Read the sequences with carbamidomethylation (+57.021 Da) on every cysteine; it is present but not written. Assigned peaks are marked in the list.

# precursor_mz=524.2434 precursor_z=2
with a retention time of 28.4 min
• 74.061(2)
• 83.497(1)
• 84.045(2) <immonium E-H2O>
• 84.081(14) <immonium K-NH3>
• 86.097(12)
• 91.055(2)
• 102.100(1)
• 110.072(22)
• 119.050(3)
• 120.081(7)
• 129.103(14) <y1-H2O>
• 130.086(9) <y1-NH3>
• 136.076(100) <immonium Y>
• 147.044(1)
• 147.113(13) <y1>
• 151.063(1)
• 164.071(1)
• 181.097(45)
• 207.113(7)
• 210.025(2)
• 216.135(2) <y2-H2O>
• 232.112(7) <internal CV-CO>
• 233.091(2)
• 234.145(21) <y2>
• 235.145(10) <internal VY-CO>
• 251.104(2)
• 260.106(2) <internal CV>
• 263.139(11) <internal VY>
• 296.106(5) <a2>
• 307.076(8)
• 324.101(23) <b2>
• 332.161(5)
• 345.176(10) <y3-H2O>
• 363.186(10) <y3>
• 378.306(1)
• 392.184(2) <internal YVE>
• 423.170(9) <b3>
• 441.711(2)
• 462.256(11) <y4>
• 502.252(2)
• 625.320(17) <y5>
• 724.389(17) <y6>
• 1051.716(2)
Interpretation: YCVYVESK, 99%
PTMs: only the fixed ones
Calculated mass: 1046.4743 Da
Explained intensity: 70%
Cleavages seen: 6 of 7
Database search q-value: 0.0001

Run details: Conditions of this sample: organism: Helicobacter pylori. enzyme=trypsin.